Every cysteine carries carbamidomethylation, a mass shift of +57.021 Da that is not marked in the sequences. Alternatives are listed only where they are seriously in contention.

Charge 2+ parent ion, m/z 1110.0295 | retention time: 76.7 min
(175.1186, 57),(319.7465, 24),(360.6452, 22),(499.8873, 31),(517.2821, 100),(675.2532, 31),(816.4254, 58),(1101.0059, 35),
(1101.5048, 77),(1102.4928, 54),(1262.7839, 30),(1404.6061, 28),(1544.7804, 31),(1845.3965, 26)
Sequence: HYVCDTSVVLNDALDEGRR
Confidence: 60%
Measured neutral mass: 2218.044 Da
Peak annotations: 175.1186 is y1+; 517.2821 is y4+; 816.4254 is y7+; 1544.7804 is y14+; 675.2532 is b5+; 1101.5048 is precursor-NH3++

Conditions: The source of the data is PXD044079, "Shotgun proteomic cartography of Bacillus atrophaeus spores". Sample organism: Bacillus atrophaeus ATCC 9372. Experimental condition: strain: ATCC 9372; material: spores; extract: SDS-PAGE single band, trypsin digest. Protein cleavage by trypsin. Spectrometer: Q Exactive HF.